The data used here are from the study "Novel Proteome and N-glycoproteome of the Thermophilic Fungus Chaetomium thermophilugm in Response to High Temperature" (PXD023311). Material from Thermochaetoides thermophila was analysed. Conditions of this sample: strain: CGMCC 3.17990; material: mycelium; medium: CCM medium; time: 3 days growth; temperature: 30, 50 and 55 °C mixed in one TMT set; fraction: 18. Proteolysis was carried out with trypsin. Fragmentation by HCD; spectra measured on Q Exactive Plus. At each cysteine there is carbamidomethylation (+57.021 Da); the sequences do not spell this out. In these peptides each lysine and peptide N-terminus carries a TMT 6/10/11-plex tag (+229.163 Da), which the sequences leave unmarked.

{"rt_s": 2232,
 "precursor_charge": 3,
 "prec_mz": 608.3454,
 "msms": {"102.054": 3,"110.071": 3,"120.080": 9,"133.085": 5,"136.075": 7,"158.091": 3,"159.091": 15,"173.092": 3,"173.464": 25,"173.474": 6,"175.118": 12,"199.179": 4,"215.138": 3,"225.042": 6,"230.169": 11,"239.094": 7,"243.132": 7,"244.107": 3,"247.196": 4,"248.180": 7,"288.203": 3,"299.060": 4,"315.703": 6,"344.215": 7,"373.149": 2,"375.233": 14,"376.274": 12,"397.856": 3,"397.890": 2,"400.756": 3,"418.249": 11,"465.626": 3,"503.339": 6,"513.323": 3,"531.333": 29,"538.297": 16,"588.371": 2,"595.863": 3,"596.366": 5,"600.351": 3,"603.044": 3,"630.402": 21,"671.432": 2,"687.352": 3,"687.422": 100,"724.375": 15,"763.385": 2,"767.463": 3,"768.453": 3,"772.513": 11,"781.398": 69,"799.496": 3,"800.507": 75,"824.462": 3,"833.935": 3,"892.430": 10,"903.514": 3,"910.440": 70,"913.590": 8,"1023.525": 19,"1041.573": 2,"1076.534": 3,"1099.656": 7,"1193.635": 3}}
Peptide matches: {"STIVGLIEGWYSLR": "99%"}
PTMs: only the fixed ones | Chemical formula: C82[13C]4H136N19[15N]O23 | Calculated monoisotopic mass: 1822.0192 Da | Explained intensity: 78% | Bond coverage: 12 of 13 | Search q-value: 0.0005 | Protein match: Uncharacterized protein (CTHT_0057800, G0SCM9) | Location: 440-453 | Species: Chaetomium thermophilum | Residues whose order the peaks leave open: S1-T2
Marked peaks: Imm-E = 102.054, Imm-Y = 136.075, y1-NH3 = 158.091, Imm-W = 159.091, y1 = 175.118, internal-TI = 215.138, tag ion = 230.169, internal-IE = 243.132, internal-GW = 244.107, y2 = 288.203, internal-EGW = 373.149, y3 = 375.233, b2 = 418.249, a3 = 503.339, b3-H2O = 513.323, b3 = 531.333, y4 = 538.297, b4 = 630.402, b5 = 687.422, y5 = 724.375, y6-H2O = 763.385, a6 = 772.513, y6 = 781.398, b6 = 800.507, y7-H2O = 892.430, y7 = 910.440, b7 = 913.590, y8 = 1023.525, b9 = 1099.656, y10 = 1193.635